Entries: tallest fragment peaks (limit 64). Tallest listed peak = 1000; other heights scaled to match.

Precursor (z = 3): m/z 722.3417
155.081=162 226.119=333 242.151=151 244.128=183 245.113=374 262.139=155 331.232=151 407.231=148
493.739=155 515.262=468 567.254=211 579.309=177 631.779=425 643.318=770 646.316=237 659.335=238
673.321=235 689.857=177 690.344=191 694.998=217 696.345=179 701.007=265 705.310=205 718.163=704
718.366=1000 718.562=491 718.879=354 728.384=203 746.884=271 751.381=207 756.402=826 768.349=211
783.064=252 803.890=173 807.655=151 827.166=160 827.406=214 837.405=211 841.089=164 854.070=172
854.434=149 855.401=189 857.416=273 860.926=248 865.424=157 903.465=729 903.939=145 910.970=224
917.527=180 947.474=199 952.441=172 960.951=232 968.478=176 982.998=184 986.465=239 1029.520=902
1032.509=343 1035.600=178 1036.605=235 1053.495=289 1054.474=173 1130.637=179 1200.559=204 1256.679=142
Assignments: 245.113 = y2 +PE | 515.262 = y5 +RGG | 643.318 = y6 +Q | 756.402 = y7 +I | 903.465 = y8 +F | 1032.509 = y9 +E | 728.384 = b6 | 857.416 = b7 +E | 986.465 = b8 +E | 493.739 = b8(2+) | 567.254 = b9(2+) +M[Oxidation] | 631.779 = b10(2+) +E | 705.310 = b11(2+) +F | 903.939 = b14(2+) +IQR | 960.951 = b16(2+) +GG | 968.478 = b8-H2O | 952.441 = b16-NH3(2+) | 701.007 = p-CH4SO(3+)
Best candidate: RKPMSQEEM[Oxidation]EFIQRGGPE
P(correct): 99%
Mods: oxidation on M9 | Formula: C90H145N27O31S2 | Calculated monoisotopic mass: 2164.0041 Da | Error: -0.4 ppm | Matched intensity: 35% | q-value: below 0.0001 | Order not fixed by the main ion series: R1-Q6, P17-E18

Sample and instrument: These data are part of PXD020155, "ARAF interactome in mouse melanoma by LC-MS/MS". The material is from Mus musculus. Sample conditions: strain: NRAS-mutated mouse melanoma cells; material: cultured melanoma cells; medium: HAM F-12 with 10% fetal bovine serum; extract: anti-ARAF immunoprecipitation, on-bead tryptic digest. Proteins were subjected to digestion with trypsin. Fragmentation: HCD; instrument: Q Exactive HF-X.